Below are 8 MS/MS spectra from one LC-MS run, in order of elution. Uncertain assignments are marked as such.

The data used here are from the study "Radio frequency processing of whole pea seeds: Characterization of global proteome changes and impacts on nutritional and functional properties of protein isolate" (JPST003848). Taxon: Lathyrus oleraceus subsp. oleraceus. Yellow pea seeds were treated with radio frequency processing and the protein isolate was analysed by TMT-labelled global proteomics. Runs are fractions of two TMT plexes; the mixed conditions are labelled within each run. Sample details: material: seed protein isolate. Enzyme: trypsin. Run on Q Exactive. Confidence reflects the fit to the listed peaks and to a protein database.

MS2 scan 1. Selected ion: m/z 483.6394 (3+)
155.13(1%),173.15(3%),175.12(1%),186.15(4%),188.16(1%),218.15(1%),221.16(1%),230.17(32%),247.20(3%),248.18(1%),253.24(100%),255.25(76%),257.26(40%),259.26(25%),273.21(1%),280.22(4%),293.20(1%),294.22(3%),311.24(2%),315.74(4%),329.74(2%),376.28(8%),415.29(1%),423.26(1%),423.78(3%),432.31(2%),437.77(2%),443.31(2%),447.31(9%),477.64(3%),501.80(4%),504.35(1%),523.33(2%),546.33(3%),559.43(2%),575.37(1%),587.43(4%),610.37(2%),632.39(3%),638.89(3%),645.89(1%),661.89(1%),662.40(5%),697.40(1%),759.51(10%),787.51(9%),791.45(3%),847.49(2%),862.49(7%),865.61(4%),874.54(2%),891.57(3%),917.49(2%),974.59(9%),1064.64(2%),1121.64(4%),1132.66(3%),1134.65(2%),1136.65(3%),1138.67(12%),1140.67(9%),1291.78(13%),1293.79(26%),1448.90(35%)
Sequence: [TMT6plex]-K[TMT6plex]AESQAK[TMT6plex]
Confidence in the match: probable, 90%
Lower-ranked matches: -
Monoisotopic mass: 1447.8967 Da; Protein's organism: Pisum sativum; Precursor neutral mass: 1447.896 Da
Explained peaks: whole tag = 230.17, b(1)^2 = 294.22, b(2)^2 = 329.74, y(1) = 376.28, b(4)^2 = 437.77, y(2) = 447.31, precursor-H2O^3 = 477.64, b(5)^2 = 501.80, a(1) = 559.43, y(3) = 575.37, b(1) = 587.43, y(4) = 662.40, a(3) = 759.51, b(3) = 787.51, y(5) = 791.45, y(6) = 862.49, b(4) = 874.54, precursor = 1448.90

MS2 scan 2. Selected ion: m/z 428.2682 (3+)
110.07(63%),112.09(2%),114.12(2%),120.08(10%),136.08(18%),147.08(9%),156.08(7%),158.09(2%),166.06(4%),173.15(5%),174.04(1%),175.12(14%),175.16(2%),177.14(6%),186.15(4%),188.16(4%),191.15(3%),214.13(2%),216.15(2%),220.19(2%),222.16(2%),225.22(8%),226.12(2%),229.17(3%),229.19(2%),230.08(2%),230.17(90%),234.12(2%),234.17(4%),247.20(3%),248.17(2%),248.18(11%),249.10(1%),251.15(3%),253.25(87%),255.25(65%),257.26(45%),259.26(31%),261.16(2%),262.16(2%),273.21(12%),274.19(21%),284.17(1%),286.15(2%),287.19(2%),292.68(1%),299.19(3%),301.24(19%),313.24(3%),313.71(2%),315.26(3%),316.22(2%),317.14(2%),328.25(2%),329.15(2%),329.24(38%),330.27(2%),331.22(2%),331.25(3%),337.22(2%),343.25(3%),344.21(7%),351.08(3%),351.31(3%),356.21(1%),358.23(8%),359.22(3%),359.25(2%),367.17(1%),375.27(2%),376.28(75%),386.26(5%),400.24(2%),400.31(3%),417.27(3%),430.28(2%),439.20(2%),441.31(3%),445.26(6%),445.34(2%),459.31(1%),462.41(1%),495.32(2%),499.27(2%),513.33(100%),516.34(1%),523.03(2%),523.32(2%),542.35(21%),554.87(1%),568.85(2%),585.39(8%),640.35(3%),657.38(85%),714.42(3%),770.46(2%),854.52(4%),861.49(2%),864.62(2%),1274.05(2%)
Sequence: [TMT6plex]-VVNDIHK[TMT6plex]
Confidence in the match: probable, 90%
Lower-ranked matches: -
Monoisotopic mass: 1281.7811 Da; Precursor neutral mass: 1281.783 Da
Explained peaks: imm H = 110.07, int ND = 230.08, whole tag = 230.17, int IH = 251.15, a(1) = 301.24, y(3)^2 = 313.71, int VND = 329.15, b(1) = 329.24, y(1)-NH3 = 359.25, y(1) = 376.28, a(2) = 400.31, b(6)-H2O^2 = 445.26, y(2)-H2O = 495.32, y(2) = 513.33, b(3) = 542.35, b(4)-NH3 = 640.35, b(4) = 657.38, b(5) = 770.46

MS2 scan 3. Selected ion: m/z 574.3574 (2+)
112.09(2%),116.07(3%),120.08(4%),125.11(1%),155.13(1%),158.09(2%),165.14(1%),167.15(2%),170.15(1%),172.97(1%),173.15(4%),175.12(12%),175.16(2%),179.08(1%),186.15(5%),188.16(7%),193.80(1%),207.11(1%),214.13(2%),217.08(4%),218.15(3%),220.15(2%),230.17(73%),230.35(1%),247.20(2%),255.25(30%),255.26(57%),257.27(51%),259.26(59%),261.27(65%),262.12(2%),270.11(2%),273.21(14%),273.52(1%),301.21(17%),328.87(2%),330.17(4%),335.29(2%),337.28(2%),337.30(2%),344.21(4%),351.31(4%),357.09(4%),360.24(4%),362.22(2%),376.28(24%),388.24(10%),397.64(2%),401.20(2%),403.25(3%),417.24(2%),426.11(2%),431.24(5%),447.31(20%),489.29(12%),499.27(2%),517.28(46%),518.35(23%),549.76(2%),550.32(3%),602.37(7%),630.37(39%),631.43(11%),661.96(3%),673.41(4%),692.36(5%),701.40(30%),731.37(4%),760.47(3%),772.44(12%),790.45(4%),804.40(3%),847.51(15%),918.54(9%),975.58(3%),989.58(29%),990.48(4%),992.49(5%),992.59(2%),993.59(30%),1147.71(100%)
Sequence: [TMT6plex]-ASELAAK[TMT6plex]
Confidence in the match: secure, 99%
Lower-ranked matches: -
Monoisotopic mass: 1146.7014 Da; Precursor neutral mass: 1146.700 Da
Explained peaks: whole tag = 230.17, a(1) = 273.21, b(1) = 301.21, int SEL = 330.17, a(2) = 360.24, y(1) = 376.28, b(2) = 388.24, int SELA = 401.20, y(2) = 447.31, a(3) = 489.29, b(3)-H2O = 499.27, b(3) = 517.28, y(3) = 518.35, a(4) = 602.37, b(4) = 630.37, y(4) = 631.43, a(5) = 673.41, b(5) = 701.40, y(5) = 760.47, b(6) = 772.44, y(6) = 847.51, precursor = 1147.71

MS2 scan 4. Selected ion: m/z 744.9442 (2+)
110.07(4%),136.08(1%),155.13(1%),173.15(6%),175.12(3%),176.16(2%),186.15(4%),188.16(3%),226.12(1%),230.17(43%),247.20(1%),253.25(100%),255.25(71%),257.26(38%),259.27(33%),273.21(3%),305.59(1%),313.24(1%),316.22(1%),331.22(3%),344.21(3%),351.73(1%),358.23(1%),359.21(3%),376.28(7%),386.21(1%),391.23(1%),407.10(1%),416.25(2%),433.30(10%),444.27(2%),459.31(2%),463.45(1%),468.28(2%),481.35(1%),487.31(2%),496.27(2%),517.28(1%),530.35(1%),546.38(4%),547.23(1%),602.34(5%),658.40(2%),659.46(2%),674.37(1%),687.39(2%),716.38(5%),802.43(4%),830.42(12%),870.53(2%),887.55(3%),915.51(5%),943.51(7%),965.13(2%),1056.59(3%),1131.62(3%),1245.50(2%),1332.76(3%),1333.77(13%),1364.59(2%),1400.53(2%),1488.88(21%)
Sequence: [TMT6plex]-TRDNNLLGK[TMT6plex]
Confidence in the match: probable, 90%
Lower-ranked matches: -
Monoisotopic mass: 1487.8826 Da; Precursor neutral mass: 1487.874 Da
Explained peaks: whole tag = 230.17, b(1) = 331.22, y(1) = 376.28, y(2) = 433.30, y(6)^2 = 444.27, y(3) = 546.38, b(3) = 602.34, y(4) = 659.46, b(4) = 716.38, b(5) = 830.42, y(6)-NH3 = 870.53, y(6) = 887.55, b(6) = 943.51, b(7) = 1056.59, precursor = 1488.88

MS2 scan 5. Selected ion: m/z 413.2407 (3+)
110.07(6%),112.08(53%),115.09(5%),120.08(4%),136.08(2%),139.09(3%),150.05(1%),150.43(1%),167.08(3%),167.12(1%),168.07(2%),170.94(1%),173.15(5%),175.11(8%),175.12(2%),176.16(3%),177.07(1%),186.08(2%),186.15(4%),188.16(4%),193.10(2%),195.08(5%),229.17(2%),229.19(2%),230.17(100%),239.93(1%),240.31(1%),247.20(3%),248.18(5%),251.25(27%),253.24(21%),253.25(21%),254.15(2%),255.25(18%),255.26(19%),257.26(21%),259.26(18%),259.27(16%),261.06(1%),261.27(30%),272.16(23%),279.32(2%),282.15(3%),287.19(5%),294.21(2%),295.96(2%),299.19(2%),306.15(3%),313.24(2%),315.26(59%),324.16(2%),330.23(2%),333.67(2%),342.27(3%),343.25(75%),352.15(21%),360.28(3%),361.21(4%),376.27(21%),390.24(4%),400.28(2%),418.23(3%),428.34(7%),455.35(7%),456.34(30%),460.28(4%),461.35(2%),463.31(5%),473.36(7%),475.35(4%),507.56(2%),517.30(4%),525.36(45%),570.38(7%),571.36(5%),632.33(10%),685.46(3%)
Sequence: [TMT6plex]-GMVDMVK[TMT6plex]
Confidence in the match: probable, 90%
Lower-ranked matches: -
Monoisotopic mass: 1236.6976 Da; Protein's organism: Pisum sativum; Precursor neutral mass: 1236.700 Da
Explained peaks: whole tag = 230.17, b(1) = 287.19, y(4)^2 = 361.21, y(1) = 376.27, a(2) = 390.24, b(2) = 418.23, y(2) = 475.35, b(3) = 517.30, b(4) = 632.33

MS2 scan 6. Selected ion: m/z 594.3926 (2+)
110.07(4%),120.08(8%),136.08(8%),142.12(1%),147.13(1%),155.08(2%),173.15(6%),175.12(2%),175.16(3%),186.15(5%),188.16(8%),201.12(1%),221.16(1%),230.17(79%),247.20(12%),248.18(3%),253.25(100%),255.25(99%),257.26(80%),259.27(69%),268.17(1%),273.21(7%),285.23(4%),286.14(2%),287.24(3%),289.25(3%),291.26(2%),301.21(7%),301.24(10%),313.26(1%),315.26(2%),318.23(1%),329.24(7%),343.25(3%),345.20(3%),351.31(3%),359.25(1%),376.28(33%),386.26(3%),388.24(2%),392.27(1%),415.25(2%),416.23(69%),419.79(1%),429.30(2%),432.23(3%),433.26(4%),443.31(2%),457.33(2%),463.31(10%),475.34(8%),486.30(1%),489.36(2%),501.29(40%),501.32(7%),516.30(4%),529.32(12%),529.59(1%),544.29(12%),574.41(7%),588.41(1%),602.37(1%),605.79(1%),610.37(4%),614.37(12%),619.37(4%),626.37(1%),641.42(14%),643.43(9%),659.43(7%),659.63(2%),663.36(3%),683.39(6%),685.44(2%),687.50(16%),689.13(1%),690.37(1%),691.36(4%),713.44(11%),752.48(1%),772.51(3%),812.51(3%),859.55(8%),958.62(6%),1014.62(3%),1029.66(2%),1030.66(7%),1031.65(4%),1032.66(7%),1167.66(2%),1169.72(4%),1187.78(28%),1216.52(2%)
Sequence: [TMT6plex]-VGDIVVK[TMT6plex]
Confidence in the match: secure, 99%
Lower-ranked matches: -
Monoisotopic mass: 1186.7691 Da; Precursor neutral mass: 1186.771 Da
Explained peaks: whole tag = 230.17, a(1) = 301.24, b(1) = 329.24, y(1)-NH3 = 359.25, y(1) = 376.28, b(2) = 386.26, y(2) = 475.34, b(3) = 501.29, y(3) = 574.41, b(4) = 614.37, a(5) = 685.44, y(4) = 687.50, b(5) = 713.44, b(6) = 812.51, y(6) = 859.55, precursor = 1187.78

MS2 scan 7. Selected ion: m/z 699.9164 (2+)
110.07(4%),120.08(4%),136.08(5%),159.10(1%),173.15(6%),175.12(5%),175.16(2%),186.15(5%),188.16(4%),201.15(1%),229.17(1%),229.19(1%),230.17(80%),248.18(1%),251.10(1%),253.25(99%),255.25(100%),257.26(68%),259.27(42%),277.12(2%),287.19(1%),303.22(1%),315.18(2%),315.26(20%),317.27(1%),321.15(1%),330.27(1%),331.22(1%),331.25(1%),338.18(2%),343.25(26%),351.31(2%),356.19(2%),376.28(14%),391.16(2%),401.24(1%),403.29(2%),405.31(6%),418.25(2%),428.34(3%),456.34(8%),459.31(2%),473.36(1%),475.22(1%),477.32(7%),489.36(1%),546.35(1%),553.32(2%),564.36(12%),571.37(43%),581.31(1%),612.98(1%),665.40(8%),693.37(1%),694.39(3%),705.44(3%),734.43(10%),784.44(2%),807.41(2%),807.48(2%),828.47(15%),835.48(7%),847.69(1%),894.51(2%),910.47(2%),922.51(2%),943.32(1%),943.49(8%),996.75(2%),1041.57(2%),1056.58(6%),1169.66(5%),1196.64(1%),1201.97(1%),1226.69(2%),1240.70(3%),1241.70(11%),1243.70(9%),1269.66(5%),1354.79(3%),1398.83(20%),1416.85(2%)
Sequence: [TMT6plex]-LLDYTSTK[TMT6plex]
Confidence in the match: uncertain, 50%
Lower-ranked matches: [TMT6plex]-LIDYTSTK[TMT6plex] (uncertain, 50%)
Leucine and isoleucine cannot be told apart here.
Precursor neutral mass: 1397.818 Da
Explained peaks, assuming the first: imm Y = 136.08, whole tag = 230.17, a(1) = 315.26, b(1) = 343.25, y(1) = 376.28, a(2) = 428.34, b(2) = 456.34, y(2)-H2O = 459.31, y(2) = 477.32, y(3) = 564.36, b(3) = 571.37, y(4) = 665.40, b(4) = 734.43, a(5) = 807.48, y(5) = 828.47, b(5) = 835.48, a(6) = 894.51, b(6) = 922.51, y(6) = 943.49, y(7) = 1056.58, precursor = 1398.83

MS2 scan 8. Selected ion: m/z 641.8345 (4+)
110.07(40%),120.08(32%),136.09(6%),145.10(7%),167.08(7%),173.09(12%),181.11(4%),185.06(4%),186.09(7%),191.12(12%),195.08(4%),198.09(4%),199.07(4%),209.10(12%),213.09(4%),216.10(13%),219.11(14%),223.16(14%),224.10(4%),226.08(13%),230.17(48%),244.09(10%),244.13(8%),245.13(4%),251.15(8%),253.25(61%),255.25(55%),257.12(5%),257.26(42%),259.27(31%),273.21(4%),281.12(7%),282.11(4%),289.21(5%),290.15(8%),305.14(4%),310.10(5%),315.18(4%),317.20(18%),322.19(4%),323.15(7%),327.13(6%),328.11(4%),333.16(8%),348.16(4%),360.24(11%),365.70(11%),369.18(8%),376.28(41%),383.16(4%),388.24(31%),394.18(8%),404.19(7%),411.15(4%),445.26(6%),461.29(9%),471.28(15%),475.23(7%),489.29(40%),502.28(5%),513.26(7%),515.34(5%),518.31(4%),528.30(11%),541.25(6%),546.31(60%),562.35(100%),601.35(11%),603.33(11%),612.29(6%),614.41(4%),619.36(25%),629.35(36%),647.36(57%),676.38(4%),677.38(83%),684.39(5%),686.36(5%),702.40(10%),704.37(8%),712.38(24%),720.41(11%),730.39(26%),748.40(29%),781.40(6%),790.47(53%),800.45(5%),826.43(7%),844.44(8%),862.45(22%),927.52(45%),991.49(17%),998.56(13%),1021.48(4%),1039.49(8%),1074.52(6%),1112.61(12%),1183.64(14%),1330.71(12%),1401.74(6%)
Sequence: [TMT6plex]-SATGTTNETAAFANAHIDWK[TMT6plex]
Confidence in the match: secure, 99%
Lower-ranked matches: -
Monoisotopic mass: 2563.3073 Da; Precursor neutral mass: 2563.309 Da
Explained peaks: imm H = 110.07, imm F = 120.08, int AT-CO = 145.10, int AT = 173.09, int AH-CO = 181.11, int AN = 186.09, int AF-CO = 191.12, int TN-H2O = 198.09, int AH = 209.10, int TN = 216.10, int AF = 219.11, int HI-CO = 223.16, int NE-H2O = 226.08, whole tag = 230.17, int NE = 244.09, int TAA = 244.13, int HI = 251.15, int ANA = 257.12, a(1) = 289.21, int AAF = 290.15, b(1) = 317.20, int AHI = 322.19, int NAH = 323.15, int FAN = 333.16, a(2) = 360.24, y(1) = 376.28, b(2) = 388.24, int ANAH = 394.18, int AFAN = 404.19, a(3) = 461.29, b(3)-H2O = 471.28, b(3) = 489.29, a(4) = 518.31, b(4)-H2O = 528.30, b(4) = 546.31, y(2) = 562.35, a(5) = 619.36, b(5)-H2O = 629.35, b(5) = 647.36, y(3) = 677.38, a(6) = 720.41, b(6)-H2O = 730.39, b(6) = 748.40, y(4) = 790.47, b(7)-H2O = 844.44, b(7) = 862.45, y(5) = 927.52, b(8) = 991.49, y(6) = 998.56, b(9)-H2O = 1074.52, y(7) = 1112.61, y(8) = 1183.64, y(9) = 1330.71, y(10) = 1401.74